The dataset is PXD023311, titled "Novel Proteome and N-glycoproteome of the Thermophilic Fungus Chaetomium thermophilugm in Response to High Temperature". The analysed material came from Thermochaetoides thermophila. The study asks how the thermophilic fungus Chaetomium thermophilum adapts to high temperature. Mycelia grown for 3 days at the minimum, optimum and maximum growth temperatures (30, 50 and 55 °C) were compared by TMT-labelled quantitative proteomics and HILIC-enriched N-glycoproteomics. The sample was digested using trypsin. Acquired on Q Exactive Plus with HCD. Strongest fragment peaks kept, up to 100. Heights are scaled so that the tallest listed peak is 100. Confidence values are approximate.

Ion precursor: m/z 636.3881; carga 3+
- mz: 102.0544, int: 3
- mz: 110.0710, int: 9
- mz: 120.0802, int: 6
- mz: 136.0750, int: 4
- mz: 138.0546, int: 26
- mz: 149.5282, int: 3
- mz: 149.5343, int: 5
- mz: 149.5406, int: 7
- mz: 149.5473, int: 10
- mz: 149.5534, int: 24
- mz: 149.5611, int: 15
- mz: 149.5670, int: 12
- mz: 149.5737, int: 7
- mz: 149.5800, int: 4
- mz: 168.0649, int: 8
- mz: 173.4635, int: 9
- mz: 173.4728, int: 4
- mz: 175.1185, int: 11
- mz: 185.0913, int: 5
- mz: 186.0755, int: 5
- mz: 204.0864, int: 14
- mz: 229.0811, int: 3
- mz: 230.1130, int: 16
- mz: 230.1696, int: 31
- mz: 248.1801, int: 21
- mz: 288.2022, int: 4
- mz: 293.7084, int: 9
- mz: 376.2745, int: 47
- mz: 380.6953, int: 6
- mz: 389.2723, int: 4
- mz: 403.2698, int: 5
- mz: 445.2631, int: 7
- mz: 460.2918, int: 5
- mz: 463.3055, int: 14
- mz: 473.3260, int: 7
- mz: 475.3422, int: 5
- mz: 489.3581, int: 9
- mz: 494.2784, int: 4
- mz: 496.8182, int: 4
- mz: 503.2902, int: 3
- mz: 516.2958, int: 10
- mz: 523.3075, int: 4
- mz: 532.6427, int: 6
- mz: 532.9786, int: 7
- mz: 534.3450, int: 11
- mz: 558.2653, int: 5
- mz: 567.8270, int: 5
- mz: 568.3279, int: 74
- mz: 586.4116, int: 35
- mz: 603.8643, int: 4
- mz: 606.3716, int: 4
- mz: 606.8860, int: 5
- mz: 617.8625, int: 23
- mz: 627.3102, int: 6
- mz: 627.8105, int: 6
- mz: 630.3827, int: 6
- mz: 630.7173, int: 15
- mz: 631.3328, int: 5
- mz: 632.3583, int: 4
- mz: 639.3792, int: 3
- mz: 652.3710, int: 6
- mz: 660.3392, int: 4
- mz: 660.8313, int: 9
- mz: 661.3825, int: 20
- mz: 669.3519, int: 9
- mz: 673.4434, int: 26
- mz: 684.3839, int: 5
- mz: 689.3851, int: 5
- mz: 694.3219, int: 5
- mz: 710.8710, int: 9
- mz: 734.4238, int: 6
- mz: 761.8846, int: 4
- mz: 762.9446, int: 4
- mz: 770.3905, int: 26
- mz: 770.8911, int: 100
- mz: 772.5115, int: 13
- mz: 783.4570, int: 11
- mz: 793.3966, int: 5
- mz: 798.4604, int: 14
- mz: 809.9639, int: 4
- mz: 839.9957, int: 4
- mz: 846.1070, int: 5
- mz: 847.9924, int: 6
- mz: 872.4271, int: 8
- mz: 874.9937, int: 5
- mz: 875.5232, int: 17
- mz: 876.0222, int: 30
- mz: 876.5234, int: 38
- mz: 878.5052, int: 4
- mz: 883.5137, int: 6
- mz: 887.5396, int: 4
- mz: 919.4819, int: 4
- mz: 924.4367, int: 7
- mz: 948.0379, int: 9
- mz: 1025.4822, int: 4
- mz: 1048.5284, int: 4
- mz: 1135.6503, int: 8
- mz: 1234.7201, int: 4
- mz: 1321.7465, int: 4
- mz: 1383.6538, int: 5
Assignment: [TMT6plex]-K[TMT6plex]AFNTDVSPIK[TMT6plex] - 99%
Modifications: a TMT 6/10/11-plex tag on the N-terminus, a TMT 6/10/11-plex tag on K1 and a TMT 6/10/11-plex tag on K11; Calculated mass: 1906.1496 Da; Mass error: -3.8 ppm; Intensity explained: 32%; Bond coverage: 8 of 10; Protein: ATP-dependent RNA helicase SUV3, mitochondrial (CTHT_0032870, G0S5G4); Residues the ladder does not order: K1-F3
What each peak is:
376.2745	y1
489.3581	y2
586.4116	y3
293.7084	y3²⁺
673.4434	y4
772.5115	y5
887.5396	y6
403.2698	b3²⁺
460.2918	b4²⁺
1135.6503	b6
568.3279	b6²⁺
1234.7201	b7
617.8625	b7²⁺
1321.7465	b8
661.3825	b8²⁺
652.3710	b8-H2O²⁺
630.3827	precursor-H2O³⁺
630.7173	precursor-NH3³⁺
120.0802	imm. F
230.1696	tag ion